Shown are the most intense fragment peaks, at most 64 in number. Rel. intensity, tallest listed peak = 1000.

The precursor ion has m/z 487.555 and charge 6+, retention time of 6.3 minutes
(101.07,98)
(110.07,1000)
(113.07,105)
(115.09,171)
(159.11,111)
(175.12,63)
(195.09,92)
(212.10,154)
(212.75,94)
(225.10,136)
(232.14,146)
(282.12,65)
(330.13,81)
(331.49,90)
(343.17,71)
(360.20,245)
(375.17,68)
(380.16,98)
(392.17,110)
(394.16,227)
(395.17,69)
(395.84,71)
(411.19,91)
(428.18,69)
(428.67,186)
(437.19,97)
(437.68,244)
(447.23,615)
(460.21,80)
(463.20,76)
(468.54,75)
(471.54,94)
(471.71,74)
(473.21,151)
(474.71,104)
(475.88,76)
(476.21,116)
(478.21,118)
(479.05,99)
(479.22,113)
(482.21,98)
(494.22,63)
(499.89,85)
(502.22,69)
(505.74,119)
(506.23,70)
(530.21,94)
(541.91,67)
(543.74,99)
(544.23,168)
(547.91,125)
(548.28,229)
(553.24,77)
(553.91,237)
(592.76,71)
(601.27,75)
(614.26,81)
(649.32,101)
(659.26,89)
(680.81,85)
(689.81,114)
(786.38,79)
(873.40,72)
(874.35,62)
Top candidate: QGSHHEQSVDRSGHSGSHHSHTTSQGR [high]
Elemental formula: C114H174N48O44 | Intensity explained: 58% | Bonds covered: 11 of 26 | From protein: Filaggrin (FLG, P20930) | Organism: Homo sapiens | Order not shown by the fragments: Q1-D10, S12-H14, S15-H18, H19-S20
Annotation: imm. H at 110.07, y4+ at 447.23, y3+ at 360.20, b8-NH3++ at 437.68, y16+++ at 553.91, y5+ at 548.28, b7-NH3++ at 394.16, b10-H2O++ at 544.23, y2+ at 232.14, internal-SH at 225.10, y9++ at 505.74, y13++ at 689.81, b4-H2O+ at 392.17, y6+ at 649.32, a1+ at 101.07, b5-NH3+ at 530.21, internal-GH at 195.09, b6-NH3+ at 659.26, y13-H2O++ at 680.81, b6-NH3++ at 330.13, y13+++ at 460.21, y7+ at 786.38, b10++ at 553.24, internal-HSHT at 463.20, y3-NH3+ at 343.17, internal-GSH at 282.12, y1+ at 175.12, b8-NH3+ at 874.35

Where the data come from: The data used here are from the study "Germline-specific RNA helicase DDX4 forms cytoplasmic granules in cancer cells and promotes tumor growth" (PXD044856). Derived from Homo sapiens. Digestion of the proteins employed trypsin. Instrument and fragmentation method: LTQ Orbitrap Elite, HCD.